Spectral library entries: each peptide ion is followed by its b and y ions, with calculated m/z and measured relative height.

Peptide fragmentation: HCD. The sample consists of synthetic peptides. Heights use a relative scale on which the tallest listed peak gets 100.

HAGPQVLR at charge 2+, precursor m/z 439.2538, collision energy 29
175.119 14 y1
209.103 64 b2
246.122 1 b5++
266.125 5 b3
288.203 2 y2
306.695 3 y5++
335.206 1 y6++
370.724 1 y7++
387.271 2 y3
491.236 2 b5
515.330 1 y4
590.305 4 b6
612.383 17 y5
669.404 100 y6
703.389 2 b7
740.441 70 y7

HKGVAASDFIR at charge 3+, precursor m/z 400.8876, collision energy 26
175.119 16 y1
211.629 1 b4++
218.139 3 y3++
247.148 8 b5++
266.161 8 b2
275.653 2 y4++
282.666 10 b6++
288.203 21 y2
319.169 4 y5++
323.183 3 b3
326.182 3 b7++
354.687 1 y6++
383.696 8 b8++
422.251 13 b4
435.271 65 y3
493.288 25 b5
532.298 3 y10++
550.298 67 y4
564.325 13 b6
637.330 100 y5
651.357 3 b7
708.367 30 y6
766.384 4 b8
779.405 5 y7

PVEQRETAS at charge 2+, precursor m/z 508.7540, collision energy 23
106.050 1 y1
177.087 7 y2
197.128 43 b2
278.135 1 y3
326.171 11 b3
370.190 4 b6++
410.693 1 y7++
420.714 27 b7++
454.230 4 b4
456.233 66 b8++
460.228 2 y8++
563.278 5 y5
610.331 2 b5
691.337 17 y6
739.373 4 b6
820.380 100 y7
840.421 8 b7
911.458 5 b8
919.448 25 y8

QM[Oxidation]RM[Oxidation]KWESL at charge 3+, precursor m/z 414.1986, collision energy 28
132.102 100 y1
219.134 34 y2
447.210 7 b6++
511.731 13 b7++
555.247 22 b8++
556.765 7 y8++
579.238 15 b4
707.333 5 b5

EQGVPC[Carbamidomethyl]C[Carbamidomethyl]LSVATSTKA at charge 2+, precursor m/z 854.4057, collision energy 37
218.150 24 y2
258.108 27 b2
315.130 100 b3
319.198 14 y3
406.230 19 y4
414.198 8 b4
507.277 23 y5
511.251 4 b5
578.314 46 y6
599.284 3 y11++
647.810 17 y12++
671.282 7 b6
677.383 18 y7
697.344 1 y13++
764.415 29 y8
877.499 13 y9
1037.530 22 y10
1197.560 12 y11
1294.613 94 y12
1450.703 2 y14

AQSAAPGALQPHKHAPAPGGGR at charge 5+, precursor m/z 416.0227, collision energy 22
200.103 17 b2
222.122 52 y5++
287.135 5 b3
289.162 3 y3
306.167 13 y7++
341.685 3 y8++
346.183 19 y4
358.172 23 b4
394.548 3 y12+++
410.215 5 y9++
429.209 28 b5
437.234 1 y13+++
443.236 45 y5
474.262 2 y10++
474.929 5 y14+++
498.608 14 y15+++
514.273 4 y6
517.615 77 y16+++
545.290 2 b17+++
549.966 100 y17+++
573.645 6 y18+++
583.283 3 b7
591.318 21 y12++
611.326 21 y7
655.347 2 y13++
682.363 3 y8
711.889 2 y14++
775.919 3 y16++
819.422 2 y9

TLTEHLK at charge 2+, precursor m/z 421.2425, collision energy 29
147.113 15 y1
215.139 25 b2
260.197 9 y2
370.719 8 y6++
397.256 26 y3
445.229 1 b4
526.298 7 y4
627.346 100 y5
740.430 12 y6

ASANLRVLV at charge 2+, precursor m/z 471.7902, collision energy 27
118.086 36 y1
159.076 63 b2
230.114 3 b3
231.170 30 y2
307.174 10 b6++
330.239 3 y3
344.156 9 b4
356.709 20 b7++
357.237 2 y6++
392.756 9 y7++
413.251 12 b8++
436.272 8 y8++
457.241 5 b5
486.340 41 y4
599.424 42 y5
613.342 27 b6
712.410 61 b7
713.467 82 y6
784.504 100 y7
825.494 34 b8
871.536 23 y8